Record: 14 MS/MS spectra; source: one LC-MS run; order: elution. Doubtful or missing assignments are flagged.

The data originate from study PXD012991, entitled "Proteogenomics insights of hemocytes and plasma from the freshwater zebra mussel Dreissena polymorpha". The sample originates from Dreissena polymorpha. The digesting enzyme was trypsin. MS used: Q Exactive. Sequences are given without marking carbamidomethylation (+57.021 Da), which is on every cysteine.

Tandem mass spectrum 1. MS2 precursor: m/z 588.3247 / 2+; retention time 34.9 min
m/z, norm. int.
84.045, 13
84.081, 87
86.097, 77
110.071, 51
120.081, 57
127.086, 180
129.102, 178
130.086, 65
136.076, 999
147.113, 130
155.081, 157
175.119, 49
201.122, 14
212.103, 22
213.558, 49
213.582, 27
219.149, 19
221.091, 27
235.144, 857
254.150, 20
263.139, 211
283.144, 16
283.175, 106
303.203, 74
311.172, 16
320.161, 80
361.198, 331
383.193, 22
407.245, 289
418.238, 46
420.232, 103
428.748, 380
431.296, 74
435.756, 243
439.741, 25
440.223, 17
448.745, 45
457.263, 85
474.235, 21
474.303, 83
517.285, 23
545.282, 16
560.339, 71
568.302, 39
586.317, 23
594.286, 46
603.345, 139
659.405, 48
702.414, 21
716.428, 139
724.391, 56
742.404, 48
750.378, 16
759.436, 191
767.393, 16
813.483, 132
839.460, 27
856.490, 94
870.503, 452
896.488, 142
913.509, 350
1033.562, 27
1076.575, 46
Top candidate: VYGPGVEK[Carbamyl]GVK
Match confidence: 0.90
Backbone bonds with an ion: 9 of 10; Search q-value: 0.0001
Marked peaks:
ion	m/z
immonium Y	136.076
a2	235.144
y8(2+)	428.748
y9	913.509
b2	263.139
y7	759.436
int. GP-CO	127.086
y1-H2O	129.102
int. GP	155.081
y9-NH3	896.488
y5	603.345
y1	147.113
y8-NH3(2+)	420.232
y8	856.490
immonium K-NH3	84.081
y9(2+)	457.263
y4	474.303
b3	320.161
y3	303.203
y1-NH3	130.086
y7-NH3	742.404
y10	1076.575
y9-NH3(2+)	448.745
y8-NH3	839.460
int. YG	221.091
y5-NH3	586.317
int. PGVE	383.193
int. GPG	212.103
y6	702.414
b5	474.235
int. PGV	254.150
int. GPGV	311.172
immonium E-H2O	84.045

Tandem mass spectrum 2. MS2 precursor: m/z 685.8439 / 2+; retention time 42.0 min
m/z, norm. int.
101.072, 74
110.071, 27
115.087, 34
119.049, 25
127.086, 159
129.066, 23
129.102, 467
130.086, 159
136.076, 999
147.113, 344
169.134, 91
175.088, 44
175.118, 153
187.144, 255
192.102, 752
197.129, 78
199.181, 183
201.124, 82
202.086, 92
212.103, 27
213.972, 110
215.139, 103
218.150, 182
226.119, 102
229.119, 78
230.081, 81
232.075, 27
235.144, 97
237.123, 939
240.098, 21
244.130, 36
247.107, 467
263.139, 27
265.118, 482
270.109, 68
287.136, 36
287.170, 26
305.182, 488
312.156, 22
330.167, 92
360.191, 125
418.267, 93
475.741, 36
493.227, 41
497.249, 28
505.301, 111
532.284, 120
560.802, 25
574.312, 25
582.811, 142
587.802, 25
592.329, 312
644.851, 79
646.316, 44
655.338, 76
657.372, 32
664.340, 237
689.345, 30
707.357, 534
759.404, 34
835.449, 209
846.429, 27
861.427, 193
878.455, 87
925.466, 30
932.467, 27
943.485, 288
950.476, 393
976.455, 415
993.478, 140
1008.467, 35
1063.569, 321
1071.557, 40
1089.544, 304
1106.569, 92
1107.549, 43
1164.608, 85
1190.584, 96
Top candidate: YTLDK[Carbamyl]DSSISAK
Match confidence: 0.90
Backbone bonds with an ion: 10 of 11; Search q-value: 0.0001
Marked peaks:
ion	m/z
immonium Y	136.076
a2	237.123
y7	707.357
y3	305.182
b2	265.118
b2-H2O	247.107
y1-H2O	129.102
y9-NH3	976.455
y1	147.113
y6	592.329
y10-NH3	1089.544
int. TL-CO	187.144
y8-NH3	861.427
y2	218.150
y1-NH3	130.086
y9	993.478
b3-H2O	360.191
y5	505.301
int. TL	215.139
y11-NH3	1190.584
y4	418.267
y10	1106.569
int. TLD	330.167
y8	878.455
y2-NH3	201.124
int. TL-H2O	197.129
int. LD	229.119
b5-H2O	646.316
b4	493.227
int. DK[Carbamyl]	287.136
y7-H2O	689.345
y9(2+)	497.249
y3-H2O	287.170
y6-H2O	574.312
int. TLD-H2O	312.156

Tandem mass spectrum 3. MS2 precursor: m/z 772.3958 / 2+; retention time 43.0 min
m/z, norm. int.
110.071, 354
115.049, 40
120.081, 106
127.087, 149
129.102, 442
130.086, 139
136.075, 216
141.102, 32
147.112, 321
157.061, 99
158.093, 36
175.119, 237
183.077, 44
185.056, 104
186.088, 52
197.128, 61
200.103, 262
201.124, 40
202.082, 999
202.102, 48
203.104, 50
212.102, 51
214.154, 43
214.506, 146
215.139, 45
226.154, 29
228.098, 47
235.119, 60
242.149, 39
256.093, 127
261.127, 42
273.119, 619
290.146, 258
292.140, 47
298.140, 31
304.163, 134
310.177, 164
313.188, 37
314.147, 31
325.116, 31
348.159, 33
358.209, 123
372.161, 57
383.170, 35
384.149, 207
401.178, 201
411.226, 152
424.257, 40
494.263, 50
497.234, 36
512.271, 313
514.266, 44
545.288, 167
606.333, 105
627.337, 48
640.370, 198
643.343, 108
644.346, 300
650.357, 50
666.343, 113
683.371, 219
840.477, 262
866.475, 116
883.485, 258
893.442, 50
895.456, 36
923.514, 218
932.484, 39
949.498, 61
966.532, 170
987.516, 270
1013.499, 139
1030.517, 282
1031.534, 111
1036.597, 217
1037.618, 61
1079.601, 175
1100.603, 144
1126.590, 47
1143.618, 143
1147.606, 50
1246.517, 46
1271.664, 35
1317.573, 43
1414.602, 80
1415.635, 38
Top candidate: SNAQIM[Oxidation]SIK[Carbamyl]TTYK
Match confidence: 0.90
Backbone bonds with an ion: 10 of 12; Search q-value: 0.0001
Marked peaks:
ion	m/z
b2	202.082
b3	273.119
y1-H2O	129.102
y1	147.112
y4	512.271
y8	1030.517
int. AQ	200.103
y7	883.485
y5	683.371
immonium Y	136.075
b4-NH3	384.149
b4	401.178
y9-CH4SO	1079.601
y2	310.177
y3	411.226
y9	1143.618
y1-NH3	130.086
y8-NH3	1013.499
b3-NH3	256.093
y5-NH3	666.343
b2-NH3	185.056
int. NA	186.088
y4-H2O	494.263
int. TT	203.104
y10-H2O(2+)	627.337
y9-NH3	1126.590
b5	514.266
int. QI-CO	214.154
int. IM[Oxidation]	261.127
int. SI	201.124
int. QI	242.149
int. AQI	313.188
int. NA-CO	158.093
b5-NH3	497.234
y10	1271.664
b4-H2O	383.170
int. IM[Oxidation]S	348.159
int. NAQ	314.147

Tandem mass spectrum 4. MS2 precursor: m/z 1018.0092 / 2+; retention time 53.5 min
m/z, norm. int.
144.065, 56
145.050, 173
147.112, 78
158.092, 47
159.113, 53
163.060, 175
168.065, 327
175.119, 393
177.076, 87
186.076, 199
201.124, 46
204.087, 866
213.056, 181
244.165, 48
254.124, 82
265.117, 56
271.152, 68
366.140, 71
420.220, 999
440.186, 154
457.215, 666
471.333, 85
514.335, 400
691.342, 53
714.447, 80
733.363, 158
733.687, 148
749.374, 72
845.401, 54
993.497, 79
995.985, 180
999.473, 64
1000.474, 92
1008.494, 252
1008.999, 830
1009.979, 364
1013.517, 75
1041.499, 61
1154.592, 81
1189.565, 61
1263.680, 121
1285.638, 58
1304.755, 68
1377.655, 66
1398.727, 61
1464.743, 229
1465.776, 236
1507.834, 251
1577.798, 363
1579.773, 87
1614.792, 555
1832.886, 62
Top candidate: NRADISNGNVLMLTDSSAR isolated at M+1
Match confidence: 0.99
Backbone bonds with an ion: 9 of 18; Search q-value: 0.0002
Marked peaks:
ion	m/z
y4	420.220
p-NH3(2+)	1008.999
b4	457.215
b15	1614.792
y1	175.119
y15	1577.798
p-H2O(2+)	1008.494
b4-NH3	440.186
b2-NH3	254.124
b11	1154.592
y9	993.497
a10	1013.517
y7	749.374
b2	271.152
y13	1377.655
y11-NH3	1189.565
b13	1398.727
b10	1041.499
b12	1285.638
b13-NH3(2+)	691.342
y1-NH3	158.092
int. IS	201.124

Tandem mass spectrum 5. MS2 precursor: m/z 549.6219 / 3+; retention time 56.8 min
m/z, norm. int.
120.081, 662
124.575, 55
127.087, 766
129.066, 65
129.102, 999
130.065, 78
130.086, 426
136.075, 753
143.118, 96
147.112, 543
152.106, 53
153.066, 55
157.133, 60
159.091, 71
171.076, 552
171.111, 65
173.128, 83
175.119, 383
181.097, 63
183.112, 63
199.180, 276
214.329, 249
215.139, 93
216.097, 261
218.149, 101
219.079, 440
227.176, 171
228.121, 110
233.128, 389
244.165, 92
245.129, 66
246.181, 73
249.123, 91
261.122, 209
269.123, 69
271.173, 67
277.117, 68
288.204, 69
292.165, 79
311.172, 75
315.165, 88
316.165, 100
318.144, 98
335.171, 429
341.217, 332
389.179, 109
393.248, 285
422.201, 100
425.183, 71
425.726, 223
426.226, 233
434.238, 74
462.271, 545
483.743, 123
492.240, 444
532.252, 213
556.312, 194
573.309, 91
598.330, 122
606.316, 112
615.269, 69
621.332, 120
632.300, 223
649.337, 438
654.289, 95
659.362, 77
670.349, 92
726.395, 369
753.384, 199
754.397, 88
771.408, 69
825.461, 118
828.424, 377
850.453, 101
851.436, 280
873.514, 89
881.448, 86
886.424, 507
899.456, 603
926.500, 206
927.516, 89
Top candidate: YK[Carbamyl]SQVVAGTNYFVK
Match confidence: 0.85
Runners-up: [Carbamyl]-YKSQVVAGTNYFVK (confidence 0.05)
Backbone bonds with an ion: 11 of 13
Marked peaks, assuming the first:
ion	m/z
y1-H2O	129.102
immonium Y	136.075
immonium F	120.081
y8	899.456
y1	147.112
b5	649.337
b2	335.171
y1-NH3	130.086
y7	828.424
y3	393.248
b5-NH3	632.300
b4-H2O	532.252
y6-H2O	753.384
y4	556.312
a5	621.332
b3	422.201
b5-H2O(2+)	316.165
b2-NH3	318.144
y5	670.349
int. SQV	315.165
y8-H2O	881.448
y2	246.181
int. NYF	425.183
y6	771.408

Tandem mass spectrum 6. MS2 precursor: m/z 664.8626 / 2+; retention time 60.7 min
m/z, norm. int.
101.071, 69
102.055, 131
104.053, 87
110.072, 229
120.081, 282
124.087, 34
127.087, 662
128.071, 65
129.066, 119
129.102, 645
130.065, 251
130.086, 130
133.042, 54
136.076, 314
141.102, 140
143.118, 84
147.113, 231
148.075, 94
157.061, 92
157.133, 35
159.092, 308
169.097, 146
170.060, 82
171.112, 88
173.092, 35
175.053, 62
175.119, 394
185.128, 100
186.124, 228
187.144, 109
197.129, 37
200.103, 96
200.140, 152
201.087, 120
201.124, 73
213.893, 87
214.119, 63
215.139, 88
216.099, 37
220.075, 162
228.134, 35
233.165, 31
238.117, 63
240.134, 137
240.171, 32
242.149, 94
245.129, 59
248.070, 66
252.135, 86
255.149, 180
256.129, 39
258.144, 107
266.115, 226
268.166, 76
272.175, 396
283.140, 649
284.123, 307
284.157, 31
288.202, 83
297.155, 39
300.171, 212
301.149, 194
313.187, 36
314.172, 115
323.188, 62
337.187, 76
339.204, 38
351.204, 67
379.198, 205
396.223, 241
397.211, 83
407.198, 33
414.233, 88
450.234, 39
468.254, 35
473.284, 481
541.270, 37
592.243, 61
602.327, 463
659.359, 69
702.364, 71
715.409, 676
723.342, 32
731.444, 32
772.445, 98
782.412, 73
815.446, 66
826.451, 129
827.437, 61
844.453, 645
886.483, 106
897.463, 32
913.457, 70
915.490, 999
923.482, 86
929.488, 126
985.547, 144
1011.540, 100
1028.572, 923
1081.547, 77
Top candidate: EK[Carbamyl]LAELEGQLR
Match confidence: 0.85
Runners-up: [Carbamyl]-EKLAELEGQLR (confidence 0.05)
Backbone bonds with an ion: 9 of 10
Marked peaks, assuming the first:
ion	m/z
y8	915.490
y9	1028.572
y6	715.409
b2-H2O	283.140
y7	844.453
y4	473.284
y5	602.327
y1	175.119
b2-NH3	284.123
b3-H2O	396.223
b2	301.149
a1	102.055
y7-H2O	826.451
int. AE	201.087
int. LAE	314.172
y9-NH3	1011.540
int. LA	185.128
int. QL	242.149
b3	414.233
y2	288.202
b3-NH3	397.211
b8	913.457
immonium Q	101.071
int. LA-CO	157.133
int. AE-CO	173.092

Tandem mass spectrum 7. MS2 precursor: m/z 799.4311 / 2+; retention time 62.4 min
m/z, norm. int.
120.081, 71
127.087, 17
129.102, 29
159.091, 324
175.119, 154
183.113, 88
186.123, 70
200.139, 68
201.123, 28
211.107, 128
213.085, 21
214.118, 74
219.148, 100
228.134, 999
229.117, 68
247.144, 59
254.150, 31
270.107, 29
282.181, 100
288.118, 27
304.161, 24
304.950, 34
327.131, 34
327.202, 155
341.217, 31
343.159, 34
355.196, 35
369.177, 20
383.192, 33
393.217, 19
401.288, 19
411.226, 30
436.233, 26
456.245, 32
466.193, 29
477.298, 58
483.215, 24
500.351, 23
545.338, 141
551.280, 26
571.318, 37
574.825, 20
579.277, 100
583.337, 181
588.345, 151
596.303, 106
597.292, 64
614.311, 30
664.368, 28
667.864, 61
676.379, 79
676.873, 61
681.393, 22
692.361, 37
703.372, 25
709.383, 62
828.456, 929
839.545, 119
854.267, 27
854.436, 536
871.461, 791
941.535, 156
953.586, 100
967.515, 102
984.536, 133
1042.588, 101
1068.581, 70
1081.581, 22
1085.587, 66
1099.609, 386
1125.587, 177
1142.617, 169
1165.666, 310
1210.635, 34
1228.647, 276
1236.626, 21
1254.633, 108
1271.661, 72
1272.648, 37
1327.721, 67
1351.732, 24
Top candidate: LNVEGTLPADLK[Carbamyl]ER
Match confidence: 0.90
Backbone bonds with an ion: 10 of 13; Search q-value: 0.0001
Marked peaks:
ion	m/z
b2	228.134
y7	871.461
y7-NH3	854.436
y10-NH3	1125.587
y10	1142.617
b3	327.202
y1	175.119
y4	588.345
y8	984.536
b2-NH3	211.107
y11-NH3	1254.633
b6-H2O	596.303
y8-NH3	967.515
int. LPA	282.181
int. NV	214.118
y11	1271.661
int. NV-CO	186.123
a2	200.139
int. VE	229.117
y9	1085.587
b6-NH3	597.292
b7-H2O	709.383
y4-NH3	571.318
int. NVE	343.159
b4	456.245
b6	614.311
int. EGT-H2O	270.107
int. VE-CO	201.123
int. EGT	288.118
y7(2+)	436.233
y5	703.372
y2	304.161

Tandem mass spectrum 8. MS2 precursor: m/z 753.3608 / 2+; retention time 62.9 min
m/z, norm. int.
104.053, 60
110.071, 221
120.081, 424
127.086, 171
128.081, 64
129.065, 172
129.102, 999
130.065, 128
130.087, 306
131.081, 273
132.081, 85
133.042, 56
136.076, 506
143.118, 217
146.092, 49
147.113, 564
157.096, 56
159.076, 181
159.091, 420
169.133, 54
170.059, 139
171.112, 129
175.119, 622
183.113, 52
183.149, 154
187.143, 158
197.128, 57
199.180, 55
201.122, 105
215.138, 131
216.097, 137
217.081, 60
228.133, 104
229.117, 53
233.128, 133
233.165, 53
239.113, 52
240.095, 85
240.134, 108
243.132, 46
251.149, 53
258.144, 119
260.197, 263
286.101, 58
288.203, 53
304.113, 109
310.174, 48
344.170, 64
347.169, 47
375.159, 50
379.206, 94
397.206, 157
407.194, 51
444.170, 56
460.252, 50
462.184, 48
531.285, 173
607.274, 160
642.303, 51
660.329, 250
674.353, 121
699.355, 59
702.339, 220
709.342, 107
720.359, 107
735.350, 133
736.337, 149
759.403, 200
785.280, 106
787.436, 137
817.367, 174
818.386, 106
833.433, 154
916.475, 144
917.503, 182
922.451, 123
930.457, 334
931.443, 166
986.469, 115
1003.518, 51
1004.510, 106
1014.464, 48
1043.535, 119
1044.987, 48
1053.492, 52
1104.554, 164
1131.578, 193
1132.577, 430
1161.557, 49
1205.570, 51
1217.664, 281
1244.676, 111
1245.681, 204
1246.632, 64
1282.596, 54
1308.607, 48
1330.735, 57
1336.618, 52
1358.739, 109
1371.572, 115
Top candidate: SASDTIIDGTFSYK isolated at M+1
Match confidence: 0.99
Backbone bonds with an ion: 9 of 13; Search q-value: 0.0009
Marked peaks:
ion	m/z
y1-H2O	129.102
y1	147.113
immonium Y	136.076
immonium F	120.081
y8	930.457
y1-NH3	130.087
a2	131.081
y6	702.339
b2	159.076
y7	817.367
y3	397.206
y9	1043.535
int. SDT	304.113
y13(2+)	709.342
int. SDT-H2O	286.101
b5-H2O	444.170
b5	462.184
y2	310.174

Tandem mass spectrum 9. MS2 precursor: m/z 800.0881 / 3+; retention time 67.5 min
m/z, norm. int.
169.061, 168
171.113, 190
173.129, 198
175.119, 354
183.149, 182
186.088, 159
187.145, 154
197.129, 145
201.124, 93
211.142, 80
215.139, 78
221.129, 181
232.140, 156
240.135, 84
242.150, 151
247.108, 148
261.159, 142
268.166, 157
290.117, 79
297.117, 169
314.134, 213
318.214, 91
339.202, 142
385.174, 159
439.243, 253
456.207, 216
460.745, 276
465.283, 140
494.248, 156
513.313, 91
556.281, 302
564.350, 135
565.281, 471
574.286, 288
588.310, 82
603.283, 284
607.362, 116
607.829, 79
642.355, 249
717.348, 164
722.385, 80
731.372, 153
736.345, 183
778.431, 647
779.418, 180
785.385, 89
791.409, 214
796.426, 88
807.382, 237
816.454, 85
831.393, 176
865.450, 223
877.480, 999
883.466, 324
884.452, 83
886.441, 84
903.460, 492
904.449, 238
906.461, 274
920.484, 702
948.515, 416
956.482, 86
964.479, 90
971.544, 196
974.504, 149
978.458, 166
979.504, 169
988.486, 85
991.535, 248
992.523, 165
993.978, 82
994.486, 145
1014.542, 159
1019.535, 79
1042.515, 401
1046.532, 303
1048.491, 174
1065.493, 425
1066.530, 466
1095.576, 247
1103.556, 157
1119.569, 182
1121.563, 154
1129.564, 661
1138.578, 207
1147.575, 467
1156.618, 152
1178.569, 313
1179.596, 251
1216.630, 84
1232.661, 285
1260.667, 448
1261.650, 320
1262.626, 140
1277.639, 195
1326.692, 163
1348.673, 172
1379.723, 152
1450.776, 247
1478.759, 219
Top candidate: AATLREPGSYTLFAPTDAAFK[Carbamyl]K
Match confidence: 0.85
Runners-up: none of these (confidence 0.15)
Backbone bonds with an ion: 13 of 21; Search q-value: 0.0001
Marked peaks:
ion	m/z
y8	920.484
b11-H2O	1129.564
b8-H2O	778.431
y8-NH3	903.460
b11-H2O(2+)	565.281
b11	1147.575
b12	1260.667
b9	883.466
b10	1046.532
b11(2+)	574.286
a12	1232.661
y8(2+)	460.745
b6	642.355
y9	991.535
a14	1450.776
b9-H2O	865.450
b14	1478.759
int. PTDAA	456.207
int. PTD	314.134
y10	1138.578
y20-H2O(2+)	1119.569
b8-NH3	779.418
int. APTD	385.174
y10-NH3	1121.563
b14-NH3(2+)	731.372
y9-NH3	974.504
b4-H2O	339.202
y3	465.283
y5	607.362
b5	513.313
y2	318.214
b8	796.426
y6	722.385

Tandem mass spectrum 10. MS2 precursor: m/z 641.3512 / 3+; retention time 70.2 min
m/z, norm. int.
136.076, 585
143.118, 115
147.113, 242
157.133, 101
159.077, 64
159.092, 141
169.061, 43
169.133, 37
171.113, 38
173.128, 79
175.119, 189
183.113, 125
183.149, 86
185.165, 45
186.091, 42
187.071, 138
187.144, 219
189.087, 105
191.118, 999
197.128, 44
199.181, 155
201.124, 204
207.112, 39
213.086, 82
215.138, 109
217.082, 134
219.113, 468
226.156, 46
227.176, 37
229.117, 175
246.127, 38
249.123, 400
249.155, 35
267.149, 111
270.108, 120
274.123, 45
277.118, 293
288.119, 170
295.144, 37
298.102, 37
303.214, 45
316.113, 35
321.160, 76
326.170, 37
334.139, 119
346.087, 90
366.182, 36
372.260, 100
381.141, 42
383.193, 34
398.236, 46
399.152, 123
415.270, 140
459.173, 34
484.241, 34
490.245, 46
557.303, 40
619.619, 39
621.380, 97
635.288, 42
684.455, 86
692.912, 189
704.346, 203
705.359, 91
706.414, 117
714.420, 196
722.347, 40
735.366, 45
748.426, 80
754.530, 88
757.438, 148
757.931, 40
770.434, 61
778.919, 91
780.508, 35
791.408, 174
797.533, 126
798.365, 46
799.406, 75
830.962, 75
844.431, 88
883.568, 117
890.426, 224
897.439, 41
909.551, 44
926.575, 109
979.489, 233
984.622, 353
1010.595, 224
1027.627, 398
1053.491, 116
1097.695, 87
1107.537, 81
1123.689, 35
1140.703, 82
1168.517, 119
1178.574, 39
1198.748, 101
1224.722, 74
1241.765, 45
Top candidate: AFFEGETITEIRLPK[Carbamyl]K
Match confidence: 0.90
Backbone bonds with an ion: 11 of 15; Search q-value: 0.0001
Marked peaks:
ion	m/z
a2	191.118
b2	219.113
y8	1027.627
y1	147.113
y8-NH3	1010.595
y12(2+)	714.420
int. GET	288.119
y3	415.270
y6	797.533
int. GET-H2O	270.108
int. FEG	334.139
y7	926.575
y10(2+)	621.380
y5	684.455
y9	1140.703
y10-NH3	1224.722
y13-NH3(2+)	770.434
y3-NH3	398.236
y10	1241.765
y7-NH3	909.551
int. EGE-H2O	298.102
b3	366.182
int. EGE	316.113
y9-NH3	1123.689
y6-NH3	780.508

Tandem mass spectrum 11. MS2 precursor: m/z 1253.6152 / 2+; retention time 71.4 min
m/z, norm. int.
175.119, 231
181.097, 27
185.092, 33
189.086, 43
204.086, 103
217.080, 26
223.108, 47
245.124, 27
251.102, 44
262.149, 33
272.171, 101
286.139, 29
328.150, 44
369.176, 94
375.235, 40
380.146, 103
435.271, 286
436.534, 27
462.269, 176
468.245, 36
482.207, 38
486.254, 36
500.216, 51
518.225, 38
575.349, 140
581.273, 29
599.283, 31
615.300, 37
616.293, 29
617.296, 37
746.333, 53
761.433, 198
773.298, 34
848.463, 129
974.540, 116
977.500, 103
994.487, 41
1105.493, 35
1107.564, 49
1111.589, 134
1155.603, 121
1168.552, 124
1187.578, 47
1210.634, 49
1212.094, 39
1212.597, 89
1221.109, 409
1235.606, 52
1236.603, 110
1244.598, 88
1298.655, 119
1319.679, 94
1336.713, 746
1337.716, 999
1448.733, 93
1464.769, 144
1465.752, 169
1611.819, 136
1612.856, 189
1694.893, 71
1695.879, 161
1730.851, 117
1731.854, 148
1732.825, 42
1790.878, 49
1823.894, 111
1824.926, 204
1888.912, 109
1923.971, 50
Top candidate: MPSTTVEM[Oxidation]FQ[Deamidated]PQHNVWLSLSR isolated at M+1
Match confidence: 0.55
Runners-up: MPSTTVEM[Oxidation]FQPQHNVWLSLSR isolated at M+2 (confidence 0.20); MPSTTVEM[Oxidation]FQPQ[Deamidated]HNVWLSLSR isolated at M+1 (confidence 0.15)
Marked peaks, assuming the first:
ion	m/z
y11 iso1	1337.716
y11	1336.713
y1	175.119
y6	761.433
y4	462.269
y12	1465.752
y5	575.349
y9	1111.589
y8	974.540
y15	1888.912
y11-NH3	1319.679
y12-NH3	1448.733
p-NH3(2+)	1244.598
b7	746.333
b5-H2O	500.216
y16-CH4SO	1923.971
y20(2+)	1187.578
y16(2+)	994.487
y3	375.235
b5	518.225
int. PSTTVE	615.300
b6	617.296
int. PSTTV	486.254
b10-CH4SO	1105.493
y2	262.149
b6-H2O	599.283
int. PST	286.139
y2-NH3	245.124

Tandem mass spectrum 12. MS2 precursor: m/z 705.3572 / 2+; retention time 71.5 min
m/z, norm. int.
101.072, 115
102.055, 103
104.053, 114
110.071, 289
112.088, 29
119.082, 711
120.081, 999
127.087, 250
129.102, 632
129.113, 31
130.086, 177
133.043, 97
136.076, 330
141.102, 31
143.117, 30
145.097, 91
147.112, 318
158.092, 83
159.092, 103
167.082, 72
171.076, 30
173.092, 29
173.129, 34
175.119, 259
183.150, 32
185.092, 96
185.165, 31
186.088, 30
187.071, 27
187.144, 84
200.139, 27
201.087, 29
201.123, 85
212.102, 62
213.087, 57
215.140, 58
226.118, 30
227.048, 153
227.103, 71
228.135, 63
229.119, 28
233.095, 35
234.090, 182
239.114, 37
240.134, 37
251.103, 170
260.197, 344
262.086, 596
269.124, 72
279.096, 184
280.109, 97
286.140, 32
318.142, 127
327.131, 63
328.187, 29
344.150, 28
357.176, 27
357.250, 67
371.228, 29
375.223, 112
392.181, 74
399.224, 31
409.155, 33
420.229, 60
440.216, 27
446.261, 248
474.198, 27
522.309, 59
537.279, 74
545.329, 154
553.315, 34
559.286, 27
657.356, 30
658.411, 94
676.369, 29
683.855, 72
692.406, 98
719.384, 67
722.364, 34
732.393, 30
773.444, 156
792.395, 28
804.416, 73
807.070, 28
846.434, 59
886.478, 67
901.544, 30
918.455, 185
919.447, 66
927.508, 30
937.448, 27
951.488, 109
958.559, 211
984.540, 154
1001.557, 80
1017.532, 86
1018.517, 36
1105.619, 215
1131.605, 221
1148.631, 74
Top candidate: DYLVGEIVESER isolated at M+1
Match confidence: 0.35
Runners-up: none of these (confidence 0.65)
Marked peaks:
ion	m/z
immonium Y	136.076
y1	175.119
y8	918.455
b2	279.096
a2	251.103
immonium E	102.055
y9	1017.532
y1-NH3	158.092
b3	392.181
b9	1018.517
immonium R	129.113
y6	732.393
immonium R-NH3	112.088

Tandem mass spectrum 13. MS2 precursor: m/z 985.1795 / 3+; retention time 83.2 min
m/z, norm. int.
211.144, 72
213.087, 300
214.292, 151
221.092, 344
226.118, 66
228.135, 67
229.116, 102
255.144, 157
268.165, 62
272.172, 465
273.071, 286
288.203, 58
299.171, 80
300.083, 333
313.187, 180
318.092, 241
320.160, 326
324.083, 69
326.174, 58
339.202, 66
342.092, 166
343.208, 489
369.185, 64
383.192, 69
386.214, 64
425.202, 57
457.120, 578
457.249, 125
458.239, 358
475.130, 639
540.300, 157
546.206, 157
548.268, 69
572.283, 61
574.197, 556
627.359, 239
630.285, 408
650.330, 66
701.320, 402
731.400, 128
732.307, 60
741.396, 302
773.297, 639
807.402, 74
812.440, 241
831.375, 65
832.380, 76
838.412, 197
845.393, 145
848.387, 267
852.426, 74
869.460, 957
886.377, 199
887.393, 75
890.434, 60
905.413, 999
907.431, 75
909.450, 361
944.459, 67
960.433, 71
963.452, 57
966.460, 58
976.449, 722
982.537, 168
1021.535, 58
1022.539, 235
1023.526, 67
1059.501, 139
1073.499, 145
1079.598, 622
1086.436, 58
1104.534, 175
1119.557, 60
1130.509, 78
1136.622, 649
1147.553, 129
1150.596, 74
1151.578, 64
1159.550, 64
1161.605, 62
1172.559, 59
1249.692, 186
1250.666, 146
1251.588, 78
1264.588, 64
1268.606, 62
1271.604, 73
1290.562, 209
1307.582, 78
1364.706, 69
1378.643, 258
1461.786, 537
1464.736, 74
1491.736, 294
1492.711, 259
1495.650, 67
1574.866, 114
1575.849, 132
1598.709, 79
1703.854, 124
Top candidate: GYVVEVFDGHFQLPDLGPIGANGLANPR isolated at M+1
Match confidence: 0.99
Backbone bonds with an ion: 19 of 27; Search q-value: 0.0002
Marked peaks:
ion	m/z
y9	869.460
y12	1136.622
y11	1079.598
y15	1461.786
y2	272.172
b8	909.450
b2	221.092
b3	320.160
y7	741.396
b13	1491.736
b12	1378.643
y8	812.440
y6	627.359
y20(2+)	1022.539
y13	1249.692
y10	982.537
y2-NH3	255.144
y11(2+)	540.300
y15(2+)	731.400
y4	457.249
y16	1574.866
int. LAN	299.171
y9-NH3	852.426
b5	548.268
y14	1364.706
int. PDLG	383.192
int. QLP	339.202
y3-NH3	369.185
y3	386.214
int. LGP	268.165
b9	966.460

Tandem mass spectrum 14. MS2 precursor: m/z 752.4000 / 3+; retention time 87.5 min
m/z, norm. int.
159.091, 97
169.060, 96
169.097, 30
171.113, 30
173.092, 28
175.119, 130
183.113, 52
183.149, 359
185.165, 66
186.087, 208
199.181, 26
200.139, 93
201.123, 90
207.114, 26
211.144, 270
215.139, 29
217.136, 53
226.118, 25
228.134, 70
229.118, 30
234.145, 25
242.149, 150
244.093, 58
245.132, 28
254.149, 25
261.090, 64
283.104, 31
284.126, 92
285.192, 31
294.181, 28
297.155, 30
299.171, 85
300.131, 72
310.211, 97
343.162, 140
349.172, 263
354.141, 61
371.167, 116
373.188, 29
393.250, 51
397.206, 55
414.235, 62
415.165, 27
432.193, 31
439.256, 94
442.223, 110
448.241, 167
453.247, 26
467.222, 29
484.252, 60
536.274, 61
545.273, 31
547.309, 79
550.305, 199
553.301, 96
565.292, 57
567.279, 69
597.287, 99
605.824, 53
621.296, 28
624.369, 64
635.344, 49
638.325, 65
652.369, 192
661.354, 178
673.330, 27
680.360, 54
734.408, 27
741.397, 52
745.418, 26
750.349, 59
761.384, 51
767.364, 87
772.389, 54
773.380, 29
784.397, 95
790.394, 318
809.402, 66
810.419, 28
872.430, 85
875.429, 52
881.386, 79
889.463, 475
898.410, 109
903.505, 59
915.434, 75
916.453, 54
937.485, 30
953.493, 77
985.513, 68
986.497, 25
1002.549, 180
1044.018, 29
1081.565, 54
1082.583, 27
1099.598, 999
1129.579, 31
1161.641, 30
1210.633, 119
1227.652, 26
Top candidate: GQNALK[Carbamyl]EMLQPLVENVVSDK
Match confidence: 0.90
Backbone bonds with an ion: 15 of 19; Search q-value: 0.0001
Marked peaks:
ion	m/z
y10	1099.598
y8	889.463
int. PL-CO	183.149
y7	790.394
int. PL	211.144
y3	349.172
b2	186.087
y10(2+)	550.305
int. PLVENV	652.369
y9	1002.549
y6	661.354
y4	448.241
int. LQ	242.149
int. VEN	343.162
y11-NH3	1210.633
b4	371.167
b8-NH3	898.410
int. PLV	310.211
int. PLVEN	553.301
b2-NH3	169.060
b7	784.397
int. PLVE	439.256
int. VE-CO	201.123
b7-NH3	767.364
int. NAL	299.171
y8-NH3	872.430
y5	547.309
b8	915.434
b3	300.131
y9-NH3	985.513
b6-NH3	638.325
int. EM	261.090
int. LK[Carbamyl]E	414.235
b4-NH3	354.141
b5	484.252
int. EN	244.093
y7-H2O	772.389
int. ML-CO	217.136
y11-NH3(2+)	605.824
int. K[Carbamyl]EM	432.193
int. LK[Carbamyl]	285.192
int. LK[Carbamyl]EM	545.273
b3-NH3	283.104
int. VE	229.118
b5-NH3	467.222
int. MLQ	373.188
int. ML	245.132
y10-NH3	1082.583
y11	1227.652
int. QP	226.118